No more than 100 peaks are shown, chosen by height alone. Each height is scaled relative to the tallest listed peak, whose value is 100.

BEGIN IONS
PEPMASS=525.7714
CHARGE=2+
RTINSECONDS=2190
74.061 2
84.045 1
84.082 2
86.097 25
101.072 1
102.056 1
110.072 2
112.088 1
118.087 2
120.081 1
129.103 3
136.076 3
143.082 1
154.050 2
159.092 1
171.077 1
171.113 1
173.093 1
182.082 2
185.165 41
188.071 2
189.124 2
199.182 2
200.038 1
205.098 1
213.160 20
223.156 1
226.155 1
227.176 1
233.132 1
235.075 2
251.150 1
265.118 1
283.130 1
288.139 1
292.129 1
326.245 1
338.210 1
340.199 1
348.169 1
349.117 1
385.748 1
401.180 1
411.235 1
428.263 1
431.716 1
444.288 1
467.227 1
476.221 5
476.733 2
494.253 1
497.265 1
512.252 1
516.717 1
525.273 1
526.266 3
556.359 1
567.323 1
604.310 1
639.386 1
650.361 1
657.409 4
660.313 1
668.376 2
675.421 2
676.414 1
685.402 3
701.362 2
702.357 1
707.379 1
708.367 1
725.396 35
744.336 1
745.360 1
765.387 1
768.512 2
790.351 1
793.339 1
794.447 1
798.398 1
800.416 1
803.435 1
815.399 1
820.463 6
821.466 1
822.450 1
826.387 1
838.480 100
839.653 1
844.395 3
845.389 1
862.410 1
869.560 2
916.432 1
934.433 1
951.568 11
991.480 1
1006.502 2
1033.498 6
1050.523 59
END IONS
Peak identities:
844.395 b7-H2O
118.087 y1
74.061 T immonium
189.124 y2
401.180 b3
120.081 F immonium
102.056 E immonium
494.253 y5
84.045 E-H2O immonium
650.361 y6
862.410 b7
744.336 b6-NH3
171.113 y2-H2O
916.432 b8-NH3
765.387 y7
467.227 b8 2+
431.716 b7 2+
112.088 R-NH3 immonium
Call: REDRGFTAV [fairly confident, 90%]
Elemental formula: C44H71N15O15
Monoisotopic mass: 1049.5254 Da
Cleavages seen: 5 of 8
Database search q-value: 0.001
Taxon: Homo sapiens
Probably mixed in: VILGTRKTY (2+, m/z 525.82): y1 182.082, b2 213.160, y2 283.130, b3 326.245, y4 567.323, y5 668.376, y6 725.396, b7 768.512, y7 838.480, b8 869.560, y8 951.568

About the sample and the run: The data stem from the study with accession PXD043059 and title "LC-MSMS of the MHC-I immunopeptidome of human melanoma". The sample material stems from Homo sapiens. Conditions of this sample: extract: MHC class I immunoprecipitated peptides. The spectra come from peptides that were not subjected to protease digestion. The mass spectrometer used for acquisition was orbitrap.